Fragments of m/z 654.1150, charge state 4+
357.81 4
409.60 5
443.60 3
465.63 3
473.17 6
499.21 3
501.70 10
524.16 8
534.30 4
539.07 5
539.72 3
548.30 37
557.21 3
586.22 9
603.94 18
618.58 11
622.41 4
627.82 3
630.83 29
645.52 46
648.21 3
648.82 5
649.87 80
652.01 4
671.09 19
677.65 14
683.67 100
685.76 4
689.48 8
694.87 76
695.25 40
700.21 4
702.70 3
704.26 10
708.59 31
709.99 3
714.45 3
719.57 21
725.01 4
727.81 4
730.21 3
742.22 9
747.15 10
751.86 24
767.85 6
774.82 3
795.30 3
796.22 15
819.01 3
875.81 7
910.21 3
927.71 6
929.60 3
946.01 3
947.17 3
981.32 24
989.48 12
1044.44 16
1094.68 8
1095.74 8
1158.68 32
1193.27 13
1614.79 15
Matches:
* EVFDLRPAAIIETLDLLRPIYR (confidence 99%)
Mods: none
Formula: C121H197N31O33
Calculated mass: 2612.4690 Da
Mass error: -14.6 ppm
Intensity explained: 51%
From protein: S-adenosylmethionine synthase (metK, K0NKX2)
Organism: Desulfobacula toluolica
Observed mass: 2612.431 Da
Residues the ladder does not order: E1-V2, F3-D4, L5-R6, P7-A9, L14-D15, P19-R22
What each peak is: 548.30 y4+; 704.26 y5+; 465.63 y7++; 1158.68 y9+; 630.83 y10++; 694.87 y11++; 751.86 y12++; 1614.79 y13+; 539.07 y13+++; 927.71 y16++; 618.58 y16+++; 708.59 y18+++; 1193.27 y20++; 677.65 b12++; 689.48 b18+++; 685.76 y11-H2O++; 473.17 b4-H2O+; 981.32 b9-H2O+; 586.22 b5-H2O+ or y15+++; 742.22 b6-H2O+ or y12-H2O++; 649.87 parent-H2O++++

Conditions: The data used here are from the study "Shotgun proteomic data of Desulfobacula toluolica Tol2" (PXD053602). The biological material was derived from Desulfobacula toluolica Tol2. Recorded for this sample: strain: Tol2; material: cells. Digested with trypsin. Analysis was carried out on Bruker Daltonics amaZon series. Fragment m/z values are accurate only to about 0.5.